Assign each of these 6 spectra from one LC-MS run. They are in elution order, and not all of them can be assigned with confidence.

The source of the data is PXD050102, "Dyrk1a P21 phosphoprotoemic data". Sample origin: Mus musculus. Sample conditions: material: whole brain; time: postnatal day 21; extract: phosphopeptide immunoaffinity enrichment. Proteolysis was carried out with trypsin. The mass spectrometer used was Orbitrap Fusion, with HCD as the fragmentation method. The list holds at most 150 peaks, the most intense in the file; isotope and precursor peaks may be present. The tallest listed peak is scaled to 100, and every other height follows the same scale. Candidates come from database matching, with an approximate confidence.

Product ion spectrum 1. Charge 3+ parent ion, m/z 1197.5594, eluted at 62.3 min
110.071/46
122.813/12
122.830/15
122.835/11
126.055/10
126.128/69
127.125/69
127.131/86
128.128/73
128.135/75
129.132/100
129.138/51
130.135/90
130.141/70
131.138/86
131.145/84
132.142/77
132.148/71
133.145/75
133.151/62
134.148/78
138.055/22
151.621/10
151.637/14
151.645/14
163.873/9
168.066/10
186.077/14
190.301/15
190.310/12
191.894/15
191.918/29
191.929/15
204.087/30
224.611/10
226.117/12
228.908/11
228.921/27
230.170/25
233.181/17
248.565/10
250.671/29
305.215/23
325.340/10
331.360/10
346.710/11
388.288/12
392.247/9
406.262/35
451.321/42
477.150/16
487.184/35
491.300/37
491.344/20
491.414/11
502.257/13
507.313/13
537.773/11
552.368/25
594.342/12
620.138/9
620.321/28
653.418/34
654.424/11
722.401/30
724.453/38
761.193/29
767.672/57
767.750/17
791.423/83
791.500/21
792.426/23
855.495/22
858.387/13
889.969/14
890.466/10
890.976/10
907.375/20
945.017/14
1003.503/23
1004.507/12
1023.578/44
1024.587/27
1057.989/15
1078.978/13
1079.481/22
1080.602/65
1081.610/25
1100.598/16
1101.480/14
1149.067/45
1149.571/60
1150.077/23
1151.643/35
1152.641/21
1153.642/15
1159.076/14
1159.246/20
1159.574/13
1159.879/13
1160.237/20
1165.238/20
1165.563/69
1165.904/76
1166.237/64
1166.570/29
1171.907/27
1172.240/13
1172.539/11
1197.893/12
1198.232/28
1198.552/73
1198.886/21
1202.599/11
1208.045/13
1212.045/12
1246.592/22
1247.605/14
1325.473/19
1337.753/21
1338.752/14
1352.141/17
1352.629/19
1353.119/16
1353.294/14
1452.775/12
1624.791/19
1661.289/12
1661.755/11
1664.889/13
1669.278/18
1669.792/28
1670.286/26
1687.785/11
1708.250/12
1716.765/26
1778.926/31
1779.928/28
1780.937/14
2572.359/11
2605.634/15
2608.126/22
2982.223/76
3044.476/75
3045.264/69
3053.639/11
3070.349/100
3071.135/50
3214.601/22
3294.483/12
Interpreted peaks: reporter (129.132); reporter (130.135); reporter (127.131); reporter (131.138); reporter (131.145); b5-H3PO4 (791.423); reporter (134.148); reporter (132.142); reporter (133.145); reporter (128.135); reporter (128.128); reporter (132.148); reporter (130.141); reporter (126.128); reporter (127.125); y8 (1080.602); reporter (133.151); reporter (129.138); Imm-H (110.071); y7 (1023.578); y1 (451.321); y4 (724.453); b1 (406.262); y9 (1151.643); y3 (653.418); y15 (1778.926); b4 (722.401); y15 isotope (1779.928); y7 isotope (1024.587); y2 (552.368); y8 isotope (1081.610); b5-H3PO4 isotope (792.426); whole tag (305.215); b7-H3PO4 (1003.503); y5 (855.495); y9 isotope (1152.641); y11 (1337.753); y9 2nd isotope (1153.642); y15 2nd isotope (1780.937); y15^2 (889.969); y11 isotope (1338.752); b7 (1101.480); b2 (507.313); b3 (594.342); internal AGP (226.117); b7-H3PO4 isotope (1004.507); y12 (1452.775); b9-H3PO4 (1202.599); y3 isotope (654.424); y15^2 2nd isotope (890.976); y15^2 isotope (890.466)
Suggested sequence: (tmtpro)-TTSQS(ph)PDAQASC(cam)GHPQTDSVAGPAMATTK(tmtpro) 0.99
Mass error: -3.1 ppm | Explained intensity: 48% | Backbone bonds with an ion: 16 of 28 | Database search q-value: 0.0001 | Precursor neutral mass: 3589.656 Da | Residues whose order the peaks leave open: S5-D7, A8-H14, P15-T17, S19-V20, P23-A24

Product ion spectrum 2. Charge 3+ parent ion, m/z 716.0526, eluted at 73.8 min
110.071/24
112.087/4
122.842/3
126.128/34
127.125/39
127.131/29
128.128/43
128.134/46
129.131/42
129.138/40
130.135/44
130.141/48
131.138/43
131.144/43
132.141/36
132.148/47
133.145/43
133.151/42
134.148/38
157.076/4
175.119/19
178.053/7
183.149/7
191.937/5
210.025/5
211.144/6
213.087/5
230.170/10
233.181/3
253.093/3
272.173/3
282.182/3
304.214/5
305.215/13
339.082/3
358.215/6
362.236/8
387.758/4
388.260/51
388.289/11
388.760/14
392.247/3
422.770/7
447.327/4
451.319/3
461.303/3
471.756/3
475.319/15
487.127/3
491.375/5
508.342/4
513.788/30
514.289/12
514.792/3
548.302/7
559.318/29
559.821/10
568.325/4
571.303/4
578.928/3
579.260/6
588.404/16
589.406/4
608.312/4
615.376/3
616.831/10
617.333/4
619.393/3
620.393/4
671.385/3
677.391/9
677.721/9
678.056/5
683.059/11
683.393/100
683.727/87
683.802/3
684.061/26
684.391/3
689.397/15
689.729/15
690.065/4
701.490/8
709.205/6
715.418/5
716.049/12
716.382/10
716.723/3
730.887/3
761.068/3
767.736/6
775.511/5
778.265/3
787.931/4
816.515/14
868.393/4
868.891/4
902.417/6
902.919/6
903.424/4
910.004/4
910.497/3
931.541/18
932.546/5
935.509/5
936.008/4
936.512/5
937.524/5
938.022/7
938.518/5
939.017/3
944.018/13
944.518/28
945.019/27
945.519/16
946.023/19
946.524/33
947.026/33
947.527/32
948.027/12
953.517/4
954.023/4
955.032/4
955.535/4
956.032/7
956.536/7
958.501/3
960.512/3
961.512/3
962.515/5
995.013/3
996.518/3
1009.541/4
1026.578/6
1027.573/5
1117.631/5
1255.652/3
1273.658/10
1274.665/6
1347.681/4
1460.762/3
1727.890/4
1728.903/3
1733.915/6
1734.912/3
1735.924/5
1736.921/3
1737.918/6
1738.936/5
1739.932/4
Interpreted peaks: precursor-H3PO4^3 (683.393); precursor-H3PO4^3 isotope (683.727); y4^2 (388.260); reporter (130.141); reporter (132.148); reporter (128.134); reporter (130.135); reporter (133.145); reporter (128.128); reporter (131.138); reporter (131.144); reporter (129.131); reporter (133.151); reporter (129.138); reporter (127.125); reporter (134.148); reporter (132.141); reporter (126.128); reporter (127.131); y8-H3PO4^2 (559.318); precursor-H3PO4^3 2nd isotope (684.061); y1 (175.119); b6 (931.541); b3 (588.404); b2 (475.319); b5 (816.515); y4^2 isotope (388.760); whole tag (305.215); precursor^3 (716.049); y9-H3PO4^2 (616.831); y8-H3PO4^2 isotope (559.821); b10-H3PO4 (1273.658); precursor^3 isotope (716.382); b1 (362.236); b4 (701.490); y5-H3PO4^2 (422.770); b10-H3PO4 isotope (1274.665); y4 (775.511); y8-H3PO4 (1117.631); b6 isotope (932.546); y2^2 (304.214); y10-H3PO4 (1347.681); y2-H2O (589.406); y8^2 (608.312); Imm-R-NH3 (112.087); a2 (447.327); y9-H3PO4^2 isotope (617.333); precursor^3 2nd isotope (716.723); y5^2 (471.756); y11-H3PO4^2 (730.887); y11-H3PO4 (1460.762); precursor-H3PO4^3 3rd isotope (684.391)
Suggested sequence: (tmtpro)-GILLDDGSES(ph)PAK(tmtpro)R 0.99
Mass error: +1.5 ppm | Explained intensity: 63% | Backbone bonds with an ion: 10 of 13 | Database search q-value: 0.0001 | Precursor neutral mass: 2145.136 Da | Residues whose order the peaks leave open: G7-E9, P11-A12

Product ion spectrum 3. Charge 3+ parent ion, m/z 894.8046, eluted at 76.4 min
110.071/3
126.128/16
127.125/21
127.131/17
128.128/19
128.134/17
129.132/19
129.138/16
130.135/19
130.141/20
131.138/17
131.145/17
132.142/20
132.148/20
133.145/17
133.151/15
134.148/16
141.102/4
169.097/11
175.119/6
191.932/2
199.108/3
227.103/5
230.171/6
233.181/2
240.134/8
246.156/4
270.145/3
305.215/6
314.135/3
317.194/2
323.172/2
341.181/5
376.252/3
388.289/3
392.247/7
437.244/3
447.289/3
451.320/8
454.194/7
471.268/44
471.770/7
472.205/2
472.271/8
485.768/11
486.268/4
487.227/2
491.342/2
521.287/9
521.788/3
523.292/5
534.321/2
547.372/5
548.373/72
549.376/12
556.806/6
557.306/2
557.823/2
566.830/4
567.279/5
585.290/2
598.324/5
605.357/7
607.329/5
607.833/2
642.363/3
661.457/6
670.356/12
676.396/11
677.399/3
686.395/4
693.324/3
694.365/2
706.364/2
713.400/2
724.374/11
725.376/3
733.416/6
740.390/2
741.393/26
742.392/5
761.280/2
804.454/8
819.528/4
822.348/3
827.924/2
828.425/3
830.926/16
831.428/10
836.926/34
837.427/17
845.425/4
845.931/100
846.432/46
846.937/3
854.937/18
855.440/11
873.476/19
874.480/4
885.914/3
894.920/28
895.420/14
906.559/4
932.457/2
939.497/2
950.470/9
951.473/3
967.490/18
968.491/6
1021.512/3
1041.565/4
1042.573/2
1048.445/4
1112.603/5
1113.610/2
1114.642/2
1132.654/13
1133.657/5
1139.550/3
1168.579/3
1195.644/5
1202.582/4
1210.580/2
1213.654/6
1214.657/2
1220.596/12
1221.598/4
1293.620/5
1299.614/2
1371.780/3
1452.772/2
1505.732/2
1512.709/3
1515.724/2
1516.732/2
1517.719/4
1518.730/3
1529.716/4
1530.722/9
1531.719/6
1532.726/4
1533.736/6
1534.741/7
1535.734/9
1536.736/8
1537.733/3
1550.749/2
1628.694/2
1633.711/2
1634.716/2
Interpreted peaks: y2 (548.373); reporter (127.125); reporter (132.142); reporter (130.141); reporter (132.148); reporter (128.128); reporter (130.135); reporter (129.132); b8-H3PO4 (873.476); reporter (131.138); reporter (128.134); reporter (127.131); reporter (131.145); reporter (133.145); reporter (126.128); reporter (134.148); reporter (129.138); reporter (133.151); y8 (1132.654); y2 isotope (549.376); b5 (676.396); internal PAA (240.134); y1 (451.320); b7 (804.454); b4 (605.357); y3 (661.457); whole tag (305.215); b6 (733.416); b12-H3PO4 (1213.654); b11-H3PO4 (1112.603); b12-H2O (1293.620); internal PAAT (341.181); y8 isotope (1133.657); y5 (819.528); y11^2 (686.395); b8-H3PO4 isotope (874.480); y8^2 (566.830); b10-H3PO4 (1041.565); y6 (906.559); y11 (1371.780); b2 (447.289); b10 (1139.550); b5 isotope (677.399); internal ATP (270.145); b1 (376.252); internal PES (314.135); b15 (1550.749); internal PESGT (472.205); internal PESGTI (585.290); y8-H2O (1114.642); b15-H3PO4 (1452.772); b11 (1210.580); b11-H3PO4 isotope (1113.610); b10-H3PO4 isotope (1042.573); y8-H2O^2 (557.823); b3 (534.321); b12-H3PO4 isotope (1214.657)
Suggested sequence: (tmtpro)-AASAAGAS(ph)PAATPAAPESGTIPK(tmtpro) 0.99
Mass error: -0.1 ppm | Explained intensity: 43% | Backbone bonds with an ion: 16 of 22 | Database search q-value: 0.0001 | Precursor neutral mass: 2681.392 Da | Residues whose order the peaks leave open: S8-A10, P13-A15, P16-E17, G19-T20

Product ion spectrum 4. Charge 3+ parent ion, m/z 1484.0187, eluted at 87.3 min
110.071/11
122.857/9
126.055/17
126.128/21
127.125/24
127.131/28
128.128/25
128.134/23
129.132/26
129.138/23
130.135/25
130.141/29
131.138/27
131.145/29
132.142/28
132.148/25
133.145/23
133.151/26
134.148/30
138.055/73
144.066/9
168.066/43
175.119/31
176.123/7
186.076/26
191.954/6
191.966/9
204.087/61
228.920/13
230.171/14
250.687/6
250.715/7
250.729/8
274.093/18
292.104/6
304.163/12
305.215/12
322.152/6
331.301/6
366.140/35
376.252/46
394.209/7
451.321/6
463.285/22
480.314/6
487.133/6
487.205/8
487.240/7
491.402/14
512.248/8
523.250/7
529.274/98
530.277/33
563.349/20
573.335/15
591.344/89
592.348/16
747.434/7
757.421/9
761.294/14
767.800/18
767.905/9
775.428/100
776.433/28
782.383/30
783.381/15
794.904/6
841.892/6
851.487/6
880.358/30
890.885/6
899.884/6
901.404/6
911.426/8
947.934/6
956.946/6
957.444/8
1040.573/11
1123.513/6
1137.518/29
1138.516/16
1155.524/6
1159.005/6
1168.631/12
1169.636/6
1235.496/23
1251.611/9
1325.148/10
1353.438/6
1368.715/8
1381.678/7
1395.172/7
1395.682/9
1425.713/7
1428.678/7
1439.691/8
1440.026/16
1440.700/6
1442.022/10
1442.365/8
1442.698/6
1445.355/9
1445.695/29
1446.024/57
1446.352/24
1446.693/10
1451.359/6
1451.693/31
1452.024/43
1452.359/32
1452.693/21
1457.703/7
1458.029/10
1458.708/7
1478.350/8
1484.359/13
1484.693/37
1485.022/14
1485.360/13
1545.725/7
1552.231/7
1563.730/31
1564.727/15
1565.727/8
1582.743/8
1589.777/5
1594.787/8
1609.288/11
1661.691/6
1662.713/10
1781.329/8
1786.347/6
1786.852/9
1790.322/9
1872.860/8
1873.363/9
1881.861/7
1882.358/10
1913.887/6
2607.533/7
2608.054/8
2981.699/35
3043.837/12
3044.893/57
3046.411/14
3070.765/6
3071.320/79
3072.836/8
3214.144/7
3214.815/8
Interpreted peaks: b5 (775.428); y4 (529.274); b3 (591.344); b1 (376.252); y4 isotope (530.277); y14-H3PO4 (1563.730); y1 (175.119); y7 (880.358); reporter (134.148); y7-H3PO4 (782.383); y10-H3PO4 (1137.518); reporter (130.141); reporter (131.145); reporter (132.142); reporter (127.131); b5 isotope (776.433); reporter (131.138); reporter (129.132); reporter (133.151); reporter (132.148); reporter (130.135); reporter (128.128); reporter (127.125); y10 (1235.496); reporter (133.145); reporter (129.138); reporter (128.134); b2 (463.285); reporter (126.128); a3 (563.349); y10-H3PO4 isotope (1138.516); b3 isotope (592.348); y7-H3PO4 isotope (783.381); b3-H2O (573.335); y14-H3PO4 isotope (1564.727); y2 (304.163); b9 (1168.631); whole tag (305.215); Imm-H (110.071); b8 (1040.573); b5-H2O (757.421); b24^2 isotope (1395.682); b11 (1368.715); precursor-NH3^3 (1478.350); y17-H3PO4^2 isotope (957.444); y8-H3PO4 (911.426); y4-NH3 (512.248); y14-H3PO4 2nd isotope (1565.727); a5 (747.434); internal PPAQE (523.250); y1 isotope (176.123); internal PPAQ (394.209); b24^2 (1395.172); y17-H3PO4^2 (956.946); precursor-H3PO4^3 (1451.359); internal HPS (322.152); b9 isotope (1169.636); y15-H2O^2 (890.885); y15^2 (899.884)
Suggested sequence: (tmtpro)-ASQPSPPAQEAGYSTLAQSYTPDHPSELPEEPSS(ph)PQER 0.80; (tmtpro)-ASQPSPPAQEAGYSTLAQSYTPDHPSELPEEPS(ph)SPQER 0.05
Precursor neutral mass: 4449.034 Da

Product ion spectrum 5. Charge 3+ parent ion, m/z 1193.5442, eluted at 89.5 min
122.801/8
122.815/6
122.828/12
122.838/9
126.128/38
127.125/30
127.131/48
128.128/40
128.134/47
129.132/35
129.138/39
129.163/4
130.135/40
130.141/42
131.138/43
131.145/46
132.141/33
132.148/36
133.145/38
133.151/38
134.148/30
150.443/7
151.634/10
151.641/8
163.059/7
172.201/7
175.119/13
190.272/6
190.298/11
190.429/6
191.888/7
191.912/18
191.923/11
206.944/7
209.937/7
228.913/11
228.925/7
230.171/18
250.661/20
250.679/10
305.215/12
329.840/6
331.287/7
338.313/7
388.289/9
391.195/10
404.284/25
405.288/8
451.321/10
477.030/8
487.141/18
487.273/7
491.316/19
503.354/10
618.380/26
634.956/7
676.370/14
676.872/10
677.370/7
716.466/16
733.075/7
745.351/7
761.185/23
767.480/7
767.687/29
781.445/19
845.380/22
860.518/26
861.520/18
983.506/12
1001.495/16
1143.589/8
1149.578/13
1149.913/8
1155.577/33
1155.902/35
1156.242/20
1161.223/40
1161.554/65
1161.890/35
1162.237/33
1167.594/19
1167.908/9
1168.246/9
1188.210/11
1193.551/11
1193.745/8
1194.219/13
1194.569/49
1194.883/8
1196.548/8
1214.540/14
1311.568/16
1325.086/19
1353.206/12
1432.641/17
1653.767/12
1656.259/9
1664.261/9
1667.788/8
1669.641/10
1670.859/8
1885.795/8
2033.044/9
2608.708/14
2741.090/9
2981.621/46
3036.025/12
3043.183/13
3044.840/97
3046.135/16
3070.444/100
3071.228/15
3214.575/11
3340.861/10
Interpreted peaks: reporter (127.131); reporter (128.134); reporter (131.145); reporter (131.138); reporter (130.141); reporter (130.135); reporter (128.128); reporter (129.138); reporter (133.145); reporter (126.128); reporter (133.151); reporter (132.148); reporter (129.132); reporter (132.141); reporter (134.148); reporter (127.125); y6 (860.518); b3 (618.380); b1 (404.284); b4 (781.445); y6 isotope (861.520); y4 (716.466); y10^2 (676.370); whole tag (305.215); precursor^3 (1193.551); y1 (451.321); b2 (503.354); y10^2 isotope (676.872); b1 isotope (405.288); y10^2 2nd isotope (677.370)
Suggested sequence: (tmtpro)-VVDYS(ph)QFQESDDADEDYGRDSGPPAK(tmtpro) 0.45; (tmtpro)-VVDYSQFQES(ph)DDADEDYGRDSGPPAK(tmtpro) 0.30; (tmtpro)-VVDYSQFQESDDADEDY(ph)GRDSGPPAK(tmtpro) 0.10
Precursor neutral mass: 3577.611 Da

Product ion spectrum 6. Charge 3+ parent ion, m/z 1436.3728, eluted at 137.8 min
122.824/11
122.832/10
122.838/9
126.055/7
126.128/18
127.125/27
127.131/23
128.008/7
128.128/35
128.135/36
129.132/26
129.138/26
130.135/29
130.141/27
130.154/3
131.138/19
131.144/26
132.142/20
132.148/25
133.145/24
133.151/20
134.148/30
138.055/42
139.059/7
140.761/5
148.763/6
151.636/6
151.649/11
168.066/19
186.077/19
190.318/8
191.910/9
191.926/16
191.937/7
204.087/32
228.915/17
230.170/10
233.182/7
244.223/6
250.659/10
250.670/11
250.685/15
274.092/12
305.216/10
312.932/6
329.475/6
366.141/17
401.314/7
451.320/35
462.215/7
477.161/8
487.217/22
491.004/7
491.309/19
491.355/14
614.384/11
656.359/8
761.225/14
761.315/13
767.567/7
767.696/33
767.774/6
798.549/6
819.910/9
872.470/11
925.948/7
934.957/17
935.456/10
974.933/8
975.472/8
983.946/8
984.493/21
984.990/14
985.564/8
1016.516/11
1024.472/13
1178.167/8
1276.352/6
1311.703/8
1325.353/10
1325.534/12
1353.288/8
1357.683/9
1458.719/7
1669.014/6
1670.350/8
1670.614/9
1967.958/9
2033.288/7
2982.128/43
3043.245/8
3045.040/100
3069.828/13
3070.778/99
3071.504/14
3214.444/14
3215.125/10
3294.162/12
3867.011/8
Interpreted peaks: reporter (128.135); reporter (128.128); y1 (451.320); reporter (134.148); reporter (130.135); reporter (127.125); reporter (130.141); reporter (131.144); reporter (129.138); reporter (129.132); reporter (132.148); reporter (133.145); reporter (127.131); b13-H3PO4^2 (984.493); reporter (133.151); reporter (132.142); reporter (131.138); reporter (126.128); b12-H3PO4^2 (934.957); b13-H3PO4^2 isotope (984.990); b13-H2O^2 (1024.472); y4 (872.470); y2 (614.384); b12-H3PO4^2 isotope (935.456); whole tag (305.216); b10-H3PO4^2 (819.910); b13-H3PO4 (1967.958); y8 (1357.683); b12-H2O^2 (974.933); b7 (1311.703); b12^2 (983.946); y5 (985.564); b7^2 (656.359); y9 (1458.719)
Suggested sequence: (tmtpro)-GDADTK(tmtpro)DES(ph)EETVPNPFSQLTDQELEEYK(tmtpro) 0.85; none of these 0.15
Mass error: +10.5 ppm | Explained intensity: 40% | Backbone bonds with an ion: 8 of 28 | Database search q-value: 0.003 | Precursor neutral mass: 4306.097 Da | Residues whose order the peaks leave open: G1-D7, E8-T12, V13-L20, D22-E24